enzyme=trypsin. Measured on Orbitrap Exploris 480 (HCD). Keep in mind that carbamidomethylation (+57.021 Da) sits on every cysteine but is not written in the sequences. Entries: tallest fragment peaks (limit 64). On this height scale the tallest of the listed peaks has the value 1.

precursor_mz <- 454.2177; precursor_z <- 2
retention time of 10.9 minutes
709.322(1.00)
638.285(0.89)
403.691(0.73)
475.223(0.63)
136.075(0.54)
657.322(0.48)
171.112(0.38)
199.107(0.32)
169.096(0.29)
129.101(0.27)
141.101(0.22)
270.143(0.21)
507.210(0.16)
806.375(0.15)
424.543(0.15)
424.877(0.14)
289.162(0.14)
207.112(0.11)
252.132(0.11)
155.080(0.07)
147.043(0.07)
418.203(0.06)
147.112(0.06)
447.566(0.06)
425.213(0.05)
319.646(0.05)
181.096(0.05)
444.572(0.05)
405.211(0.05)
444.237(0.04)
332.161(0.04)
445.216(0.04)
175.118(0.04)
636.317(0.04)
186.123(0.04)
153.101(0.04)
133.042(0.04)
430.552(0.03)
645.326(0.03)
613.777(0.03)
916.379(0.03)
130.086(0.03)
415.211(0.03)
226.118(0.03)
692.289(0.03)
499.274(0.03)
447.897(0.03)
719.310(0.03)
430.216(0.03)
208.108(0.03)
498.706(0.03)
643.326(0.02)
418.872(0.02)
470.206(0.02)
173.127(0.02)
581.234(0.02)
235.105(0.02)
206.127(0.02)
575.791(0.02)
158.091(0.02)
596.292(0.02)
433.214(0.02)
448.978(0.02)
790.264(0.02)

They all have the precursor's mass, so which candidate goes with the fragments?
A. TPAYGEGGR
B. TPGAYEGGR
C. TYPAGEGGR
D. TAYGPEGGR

Candidate A, TPAYGEGGR. Matching b and y ions: 11 for A, 7 for B, 8 for C and 5 for D.

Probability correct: 0.99
Fragment annotation: 709.322 [y7] | 638.285 [y6] | 403.691 [y8²⁺] | 475.223 [y5] | 136.075 [imm(Y)] | 171.112 [a2] | 199.107 [b2] | 169.096 [PA internal] | 141.101 [PA-CO internal] | 270.143 [b3] | 806.375 [y8] | 289.162 [y3] | 207.112 [AY-CO internal] | 252.132 [b3-H2O] | 418.203 [y4] | 319.646 [y6²⁺] | 181.096 [b2-H2O] | 332.161 [PAY internal] | 175.118 [y1] | 692.289 [y7-NH3] | 235.105 [AY internal] | 158.091 [y1-NH3]